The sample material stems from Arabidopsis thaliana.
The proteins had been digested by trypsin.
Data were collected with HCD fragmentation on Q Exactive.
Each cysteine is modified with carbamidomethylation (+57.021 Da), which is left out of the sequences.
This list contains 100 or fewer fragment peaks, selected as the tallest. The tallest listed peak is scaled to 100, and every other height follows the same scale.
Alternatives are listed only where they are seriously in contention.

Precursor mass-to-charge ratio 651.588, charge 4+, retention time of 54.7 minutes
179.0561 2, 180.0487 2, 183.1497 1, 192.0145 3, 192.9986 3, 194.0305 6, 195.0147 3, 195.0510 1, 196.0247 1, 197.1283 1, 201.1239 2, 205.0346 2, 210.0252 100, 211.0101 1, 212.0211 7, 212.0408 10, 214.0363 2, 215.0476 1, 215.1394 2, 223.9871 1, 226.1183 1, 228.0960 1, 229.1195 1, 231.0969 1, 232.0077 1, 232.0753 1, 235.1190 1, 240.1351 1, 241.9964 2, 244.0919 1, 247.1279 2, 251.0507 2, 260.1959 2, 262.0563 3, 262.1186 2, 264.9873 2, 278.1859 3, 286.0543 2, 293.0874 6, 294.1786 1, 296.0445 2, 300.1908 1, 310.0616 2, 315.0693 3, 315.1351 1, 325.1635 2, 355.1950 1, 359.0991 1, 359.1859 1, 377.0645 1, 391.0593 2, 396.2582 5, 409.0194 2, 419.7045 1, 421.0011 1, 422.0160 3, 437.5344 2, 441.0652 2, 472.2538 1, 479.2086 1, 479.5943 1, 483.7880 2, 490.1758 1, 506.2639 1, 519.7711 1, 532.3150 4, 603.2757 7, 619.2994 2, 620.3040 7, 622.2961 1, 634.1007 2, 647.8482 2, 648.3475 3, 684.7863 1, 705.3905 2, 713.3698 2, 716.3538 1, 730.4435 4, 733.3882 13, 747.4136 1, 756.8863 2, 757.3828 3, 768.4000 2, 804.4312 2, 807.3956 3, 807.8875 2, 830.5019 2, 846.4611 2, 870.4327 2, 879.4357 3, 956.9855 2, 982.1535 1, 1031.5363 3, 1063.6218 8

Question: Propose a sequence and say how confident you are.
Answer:
  KTEFNILSGTSMACPHVSGAAALLK | confident, 99%

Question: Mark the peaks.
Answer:
y2	260.1959
y10²⁺	483.7880
b4	506.2639
y11²⁺	532.3150
b5-NH3	603.2757
b5	620.3040
y13²⁺	647.8482
y13²⁺ M+1	648.3475
a6	705.3905
y14²⁺	713.3698
b6-NH3	716.3538
y8	730.4435
b6	733.3882
y15²⁺	756.8863
y15²⁺ M+1	757.3828
b7	846.4611
y18-H2O²⁺	870.4327
y18²⁺	879.4357
y11	1063.6218

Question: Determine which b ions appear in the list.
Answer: b4, b5, b6 and b7.